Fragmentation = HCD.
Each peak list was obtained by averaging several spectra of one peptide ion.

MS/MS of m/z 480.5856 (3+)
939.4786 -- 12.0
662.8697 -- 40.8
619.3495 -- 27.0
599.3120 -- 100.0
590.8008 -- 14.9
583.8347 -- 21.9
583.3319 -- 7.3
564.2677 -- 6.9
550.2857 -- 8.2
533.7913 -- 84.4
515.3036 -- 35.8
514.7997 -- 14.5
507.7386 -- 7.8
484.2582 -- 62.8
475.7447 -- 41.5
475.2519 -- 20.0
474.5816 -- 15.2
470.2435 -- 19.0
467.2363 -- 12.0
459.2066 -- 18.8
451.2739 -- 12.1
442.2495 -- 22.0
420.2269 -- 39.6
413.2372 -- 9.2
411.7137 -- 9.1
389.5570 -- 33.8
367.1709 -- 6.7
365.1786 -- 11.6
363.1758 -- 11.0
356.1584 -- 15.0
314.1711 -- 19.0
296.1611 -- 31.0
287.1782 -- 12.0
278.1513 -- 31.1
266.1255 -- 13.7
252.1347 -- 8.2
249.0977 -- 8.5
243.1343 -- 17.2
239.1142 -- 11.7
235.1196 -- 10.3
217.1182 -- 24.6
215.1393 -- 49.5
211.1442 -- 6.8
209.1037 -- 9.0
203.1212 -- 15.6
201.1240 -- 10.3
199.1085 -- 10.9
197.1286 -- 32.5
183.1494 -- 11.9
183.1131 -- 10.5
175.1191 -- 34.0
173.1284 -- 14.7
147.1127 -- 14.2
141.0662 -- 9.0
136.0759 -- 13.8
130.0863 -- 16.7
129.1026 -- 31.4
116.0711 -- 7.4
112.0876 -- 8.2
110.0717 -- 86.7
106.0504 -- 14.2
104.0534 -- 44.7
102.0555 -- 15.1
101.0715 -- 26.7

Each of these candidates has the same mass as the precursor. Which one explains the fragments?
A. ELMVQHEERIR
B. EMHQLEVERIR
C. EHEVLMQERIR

Answer: A (ELMVQHEERIR).

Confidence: 99%
Matched peaks: 175.1191 [y(1)+], 287.1782 [y(4)++], 420.2269 [y(6)++], 484.2582 [y(7)++], 533.7913 [y(8)++], 599.3120 [y(9)++], 243.1343 [b(2)+], 411.7137 [y(6)-NH3++], 475.2519 [y(7)-H2O++], 475.7447 [y(7)-NH3++], 590.8008 [y(9)-NH3++], 102.0555 [a(1)+], 215.1393 [a(2)+], 474.5816 [parent-H2O+++], 266.1255 [internal-QH], 101.0715 [Imm-Q], 104.0534 [Imm-M], 110.0717 [Imm-H], 112.0876 [Imm-R-NH3]